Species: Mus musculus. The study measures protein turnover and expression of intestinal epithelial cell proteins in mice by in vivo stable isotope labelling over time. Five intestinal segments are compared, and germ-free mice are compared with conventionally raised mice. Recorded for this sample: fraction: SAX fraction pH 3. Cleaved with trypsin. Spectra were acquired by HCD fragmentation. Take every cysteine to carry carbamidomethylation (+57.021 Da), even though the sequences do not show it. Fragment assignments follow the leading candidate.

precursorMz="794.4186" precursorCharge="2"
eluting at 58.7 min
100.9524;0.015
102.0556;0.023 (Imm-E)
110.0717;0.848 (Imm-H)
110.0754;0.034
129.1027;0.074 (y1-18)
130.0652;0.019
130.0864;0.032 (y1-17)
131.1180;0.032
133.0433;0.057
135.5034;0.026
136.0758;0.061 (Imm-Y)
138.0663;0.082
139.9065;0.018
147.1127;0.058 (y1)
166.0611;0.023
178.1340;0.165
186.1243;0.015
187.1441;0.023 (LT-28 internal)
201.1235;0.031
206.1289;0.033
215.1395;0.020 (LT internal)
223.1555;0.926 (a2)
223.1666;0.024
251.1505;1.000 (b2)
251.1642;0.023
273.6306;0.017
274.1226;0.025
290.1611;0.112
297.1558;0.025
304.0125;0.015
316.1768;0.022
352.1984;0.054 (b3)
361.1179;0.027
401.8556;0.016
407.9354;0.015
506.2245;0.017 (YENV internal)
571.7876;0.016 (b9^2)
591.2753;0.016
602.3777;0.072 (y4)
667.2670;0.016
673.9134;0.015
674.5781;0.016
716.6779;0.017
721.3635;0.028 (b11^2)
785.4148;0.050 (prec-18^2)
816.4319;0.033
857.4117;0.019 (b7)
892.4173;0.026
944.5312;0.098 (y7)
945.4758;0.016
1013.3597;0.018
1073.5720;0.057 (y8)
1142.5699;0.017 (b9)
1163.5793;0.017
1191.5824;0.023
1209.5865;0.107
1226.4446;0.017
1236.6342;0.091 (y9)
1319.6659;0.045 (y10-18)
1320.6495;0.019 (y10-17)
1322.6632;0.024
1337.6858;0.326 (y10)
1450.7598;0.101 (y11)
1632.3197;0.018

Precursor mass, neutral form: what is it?
Subtract 1.00728 from the m/z and multiply the result by 2: 1586.823 Da.

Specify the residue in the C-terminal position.
Lysine, K.

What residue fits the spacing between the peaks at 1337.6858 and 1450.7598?
The spacing comes out at 113.0740. That corresponds to leucine or isoleucine (L/I), residue mass 113.0841.

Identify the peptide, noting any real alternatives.
HLTYENVERWLK, probability 0.99